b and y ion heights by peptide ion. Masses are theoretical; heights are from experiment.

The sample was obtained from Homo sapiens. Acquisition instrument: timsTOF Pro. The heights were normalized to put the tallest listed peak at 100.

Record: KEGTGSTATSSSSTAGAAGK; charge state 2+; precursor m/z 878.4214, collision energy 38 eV
1) 275.171 100 "y3"
2) 661.315 59 "b7"
3) 662.347 55 "y8"
4) 749.379 45 "y9"
5) 923.443 61 "y11"

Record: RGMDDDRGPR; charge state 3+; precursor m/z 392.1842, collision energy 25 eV
1) 243.151 45 "y4(2+)"
2) 272.172 40 "y2"
3) 300.664 45 "y5(2+)"
4) 329.193 65 "y3"
5) 345.170 46 "b3"
6) 345.629 53 "b6(2+)"
7) 358.178 57 "y6(2+)"
8) 423.680 69 "b7(2+)"
9) 452.191 71 "b8(2+)"
10) 460.197 100 "b4"
11) 481.211 50 "y8(2+)"
12) 485.294 48 "y4"
13) 500.717 34 "b9(2+)"
14) 509.722 41 "y9(2+)"
15) 575.224 55 "b5"
16) 690.251 8 "b6"

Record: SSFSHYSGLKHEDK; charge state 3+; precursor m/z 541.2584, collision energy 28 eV
1) 262.140 64 "y2"
2) 264.624 97 "y4(2+)"
3) 391.182 36 "y3"
4) 427.177 100 "b8(2+)"
5) 457.241 47 "y8(2+)"
6) 528.241 59 "y4"
7) 538.772 47 "y9(2+)"
8) 546.231 36 "b5"
9) 607.302 60 "y10(2+)"
10) 650.818 49 "y11(2+)"
11) 656.336 46 "y5"
12) 724.352 16 "y12(2+)"
13) 767.868 49 "y13(2+)"
14) 913.474 86 "y8"
15) 1076.537 41 "y9"

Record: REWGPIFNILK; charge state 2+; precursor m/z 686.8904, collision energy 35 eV
1) 260.197 49 "y2"
2) 286.151 51 "b2"
3) 373.281 22 "y3"
4) 472.230 9 "b3"
5) 487.324 56 "y4"
6) 529.252 65 "b4"
7) 626.305 50 "b5"
8) 634.392 7 "y5"
9) 739.389 100 "b6"
10) 886.457 56 "b7"
11) 1000.500 68 "b8"
12) 1113.584 42 "b9"
13) 1226.668 30 "b10"

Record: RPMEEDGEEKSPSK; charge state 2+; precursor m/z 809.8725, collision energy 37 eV
1) 234.145 46 "y2"
2) 331.198 100 "y3"
3) 418.230 62 "y4"
4) 514.244 69 "b4"
5) 546.325 60 "y5"
6) 643.287 35 "b5"
7) 675.367 25 "y6"
8) 758.314 65 "b6"
9) 861.431 11 "y8"
10) 944.378 87 "b8"
11) 1073.420 11 "b9"
12) 1201.515 37 "b10"
13) 1288.547 56 "b11"
14) 1365.584 11 "y12"

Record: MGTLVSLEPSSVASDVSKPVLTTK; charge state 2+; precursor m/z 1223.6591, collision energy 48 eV
1) 290.117 72 "b3"
2) 403.201 58 "b4"
3) 462.292 56 "y4"
4) 502.269 38 "b5"
5) 561.361 22 "y5"
6) 589.301 33 "b6"
7) 658.413 73 "y6"
8) 702.385 100 "b7"
9) 786.508 21 "y7"
10) 831.428 40 "b8"
11) 873.540 24 "y8"
12) 972.609 24 "y9"
13) 1015.513 74 "b10"
14) 1102.545 32 "b11"
15) 1201.613 42 "b12"
16) 1615.890 67 "y16"

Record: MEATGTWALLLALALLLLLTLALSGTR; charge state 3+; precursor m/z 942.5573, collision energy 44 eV
1) 261.090 8 "b2"
2) 332.127 41 "b3"
3) 333.188 37 "y3"
4) 420.220 73 "y4"
5) 433.175 7 "b4"
6) 533.304 56 "y5"
7) 591.244 7 "b6"
8) 604.341 99 "y6"
9) 717.425 100 "y7"
10) 777.324 14 "b7"
11) 818.473 94 "y8"
12) 848.361 19 "b8"
13) 931.557 81 "y9"
14) 961.445 39 "b9"
15) 1044.641 50 "y10"
16) 1074.529 20 "b10"
17) 1157.725 54 "y11"
18) 1258.650 7 "b12"
19) 1270.809 16 "y12"
20) 1371.734 7 "b13"

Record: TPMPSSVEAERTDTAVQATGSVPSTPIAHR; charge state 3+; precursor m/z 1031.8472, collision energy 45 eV
1) 330.148 94 "b3"
2) 427.201 14 "b4"
3) 439.746 100 "y8(2+)"
4) 593.352 58 "y5"
5) 601.265 28 "b6"
6) 701.319 27 "b13(2+)"
7) 781.432 28 "y7"
8) 787.362 64 "b15(2+)"
9) 829.376 31 "b8"
10) 878.484 32 "y8"
11) 900.925 12 "b17(2+)"
12) 936.444 38 "b18(2+)"
13) 977.553 25 "y9"
14) 986.968 60 "b19(2+)"
15) 1015.478 12 "b20(2+)"
16) 1033.043 60 "y20(2+)"
17) 1058.994 14 "b21(2+)"
18) 1108.529 56 "b22(2+)"
19) 1121.606 25 "y11"
20) 1222.654 12 "y12"
21) 1382.697 48 "y27(2+)"

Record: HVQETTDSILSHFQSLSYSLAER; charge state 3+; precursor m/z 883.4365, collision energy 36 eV
1) 237.135 90 "b2"
2) 365.193 89 "b3"
3) 375.199 29 "y3"
4) 449.699 88 "b8(2+)"
5) 494.236 42 "b4"
6) 562.783 76 "b10(2+)"
7) 575.315 40 "y5"
8) 595.283 24 "b5"
9) 674.828 30 "b12(2+)"
10) 719.360 39 "y12(2+)"
11) 738.378 100 "y6"
12) 762.876 58 "y13(2+)"
13) 811.358 42 "b7"
14) 812.392 73 "b14(2+)"
15) 819.418 27 "y14(2+)"
16) 855.908 30 "b15(2+)"
17) 919.476 23 "y16(2+)"
18) 938.494 23 "y8"
19) 955.966 48 "b17(2+)"
20) 1025.526 36 "y9"
21) 1027.513 59 "y18(2+)"
22) 1078.037 47 "y19(2+)"
23) 1081.013 24 "b19(2+)"
24) 1142.558 37 "y20(2+)"
25) 1153.585 38 "y10"
26) 1206.588 92 "y21(2+)"
27) 1256.122 55 "y22(2+)"
28) 1300.653 25 "y11"
29) 1437.712 53 "y12"